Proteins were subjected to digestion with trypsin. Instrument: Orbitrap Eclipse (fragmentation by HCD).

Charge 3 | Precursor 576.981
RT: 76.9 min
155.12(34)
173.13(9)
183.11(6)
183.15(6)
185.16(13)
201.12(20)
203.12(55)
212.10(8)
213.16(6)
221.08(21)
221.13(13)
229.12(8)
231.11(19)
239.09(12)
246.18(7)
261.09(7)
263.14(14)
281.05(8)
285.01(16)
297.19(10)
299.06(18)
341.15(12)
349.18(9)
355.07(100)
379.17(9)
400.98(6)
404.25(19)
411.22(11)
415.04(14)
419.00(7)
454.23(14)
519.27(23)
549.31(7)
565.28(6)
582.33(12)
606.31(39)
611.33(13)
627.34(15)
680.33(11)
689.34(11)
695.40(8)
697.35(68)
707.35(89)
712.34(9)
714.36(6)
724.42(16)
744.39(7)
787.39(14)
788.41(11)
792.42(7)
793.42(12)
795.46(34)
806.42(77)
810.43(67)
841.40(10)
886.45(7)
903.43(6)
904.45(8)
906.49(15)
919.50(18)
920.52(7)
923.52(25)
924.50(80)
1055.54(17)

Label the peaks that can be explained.
185.16 [int. LV-CO], 201.12 [a2], 213.16 [int. LV], 229.12 [b2], 246.18 [y2], 341.15 [int. PEN], 349.18 [b6++], 404.25 [y4], 454.23 [int. PENI], 519.27 [y5], 606.31 [y6], 689.34 [y7-H2O], 697.35 [b6], 707.35 [y7], 788.41 [y8-H2O], 792.42 [b7-H2O], 806.42 [y8], 810.43 [b7], 906.49 [b8-NH3], 919.50 [y9], 923.52 [b8]

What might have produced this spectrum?
DLKPENILVTSN[Deamidated]GTVK
Match confidence: 0.99

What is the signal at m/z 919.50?
The peak at m/z 919.50 is y9: the last 9 residues (LVTSNGTVK), charge 1+.

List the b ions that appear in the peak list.
b2, b6, b7 and b8.